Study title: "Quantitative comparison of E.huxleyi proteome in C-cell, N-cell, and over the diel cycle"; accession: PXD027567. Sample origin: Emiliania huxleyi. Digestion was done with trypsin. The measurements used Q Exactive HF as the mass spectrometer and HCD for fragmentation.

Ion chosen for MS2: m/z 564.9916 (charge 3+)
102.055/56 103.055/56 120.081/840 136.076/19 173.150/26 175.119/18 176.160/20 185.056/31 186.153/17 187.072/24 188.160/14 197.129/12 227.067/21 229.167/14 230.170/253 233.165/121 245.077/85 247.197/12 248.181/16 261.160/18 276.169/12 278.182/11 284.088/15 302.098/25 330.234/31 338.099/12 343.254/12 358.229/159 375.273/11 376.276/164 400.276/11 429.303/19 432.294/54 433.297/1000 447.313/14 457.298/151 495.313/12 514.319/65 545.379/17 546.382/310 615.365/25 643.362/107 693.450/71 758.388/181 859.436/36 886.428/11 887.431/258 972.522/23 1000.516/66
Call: (+229.16)-QVGEDELFLGK(+229.16) (prob. 99%)
Modified residues: a TMT 6/10/11-plex tag on the N-terminus and a TMT 6/10/11-plex tag on K11; Molecular formula: C71[13C]8H127N15[15N]2O23; Calculated mass: 1691.9500 Da; Share of listed intensity explained: 91%; Backbone bonds with an ion: 10 of 10; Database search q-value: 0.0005; Neutral mass: 1691.953 Da
Fragment matches: 102.055 = imm(E), 120.081 = imm(F), 187.072 = GE internal, 227.067 = ED-H2O internal, 230.170 = cleaved tag, 233.165 = LF-CO internal, 245.077 = ED internal, 261.160 = LF internal, 284.088 = GED-H2O internal, 302.098 = GED internal, 330.234 = a1, 358.229 = b1, 376.276 = y1, 429.303 = a2, 433.297 = y2, 457.298 = b2, 514.319 = b3, 546.382 = y3, 615.365 = a4, 643.362 = b4, 693.450 = y4, 758.388 = b5, 859.436 = a6, 887.431 = b6, 972.522 = a7, 1000.516 = b7